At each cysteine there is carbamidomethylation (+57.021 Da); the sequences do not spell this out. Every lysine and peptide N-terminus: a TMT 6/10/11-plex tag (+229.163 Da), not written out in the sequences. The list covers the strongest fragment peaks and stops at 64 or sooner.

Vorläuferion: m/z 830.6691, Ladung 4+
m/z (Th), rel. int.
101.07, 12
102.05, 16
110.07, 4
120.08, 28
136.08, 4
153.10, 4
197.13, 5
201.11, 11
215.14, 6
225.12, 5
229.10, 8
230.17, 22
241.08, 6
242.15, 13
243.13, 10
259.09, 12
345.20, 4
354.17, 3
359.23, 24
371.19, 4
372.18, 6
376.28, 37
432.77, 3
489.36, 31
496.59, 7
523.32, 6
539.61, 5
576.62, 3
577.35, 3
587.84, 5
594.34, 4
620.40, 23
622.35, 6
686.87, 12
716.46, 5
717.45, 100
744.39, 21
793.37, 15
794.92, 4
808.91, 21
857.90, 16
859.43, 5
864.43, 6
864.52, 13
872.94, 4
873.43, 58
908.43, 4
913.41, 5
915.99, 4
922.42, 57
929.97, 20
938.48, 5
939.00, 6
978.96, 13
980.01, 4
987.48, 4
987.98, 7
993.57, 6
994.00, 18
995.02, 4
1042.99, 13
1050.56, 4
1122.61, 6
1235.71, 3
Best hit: KELSEES[Phospho]EDEELQLEEFPMLK (98%)
Mods: phosphorylation on S7
Molecular formula: C134[13C]12H235N27[15N]3O52PS
Calculated mass: 3318.6439 Da
Mass error: +1.0 ppm
Matched intensity: 86%
Bond coverage: 14 of 20
Observed mass: 3318.647 Da
Residues the ladder does not order: K1-E5, S7-D9
Annotation:
mz,ion
101.07,immonium Q
102.05,immonium E
120.08,immonium F
201.11,internal PM-CO
215.14,internal EL-CO
225.12,internal EL-H2O
229.10,internal PM
230.17,tag ion
241.08,internal EE-H2O
242.15,internal LQ
243.13,internal EL
259.09,internal EE
354.17,internal EEL-H2O
359.23,y4(2+)
371.19,internal ELQ
372.18,internal EEL
376.28,y1
432.77,y5(2+)
489.36,y2
523.32,b5(2+)
587.84,b6(2+)
620.40,y3
622.35,b7-H3PO4(2+)
686.87,b8-H3PO4(2+)
717.45,y4
744.39,b9-H3PO4(2+)
793.37,b9(2+)
808.91,b10-H3PO4(2+)
857.90,b10(2+)
864.52,y5
873.43,b11-H3PO4(2+)
913.41,b11-H2O(2+)
922.42,b11(2+)
929.97,b12-H3PO4(2+)
978.96,b12(2+)
993.57,y6
994.00,b13-H3PO4(2+)
1042.99,b13(2+)
1122.61,y7

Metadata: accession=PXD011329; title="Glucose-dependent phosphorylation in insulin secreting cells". Sample origin: Rattus norvegicus. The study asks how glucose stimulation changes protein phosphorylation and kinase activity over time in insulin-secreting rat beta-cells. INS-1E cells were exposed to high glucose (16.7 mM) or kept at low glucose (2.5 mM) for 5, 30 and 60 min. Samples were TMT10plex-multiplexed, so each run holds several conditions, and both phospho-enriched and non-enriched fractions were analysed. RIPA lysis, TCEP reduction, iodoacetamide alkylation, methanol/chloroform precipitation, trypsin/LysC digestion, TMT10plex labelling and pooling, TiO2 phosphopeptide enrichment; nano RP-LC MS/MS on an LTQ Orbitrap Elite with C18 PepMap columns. Recorded for this sample: strain: INS-1E; material: cell lysate; medium: Krebs-Ringer bicarbonate HEPES buffer; extract: TiO2 phosphopeptide-enriched; multiplexed conditions: high glucose 16.7 mM and low glucose 2.5 mM at 5, 30 and 60 min. Digestion of the proteins employed trypsin. Instrument of acquisition: LTQ Orbitrap Elite.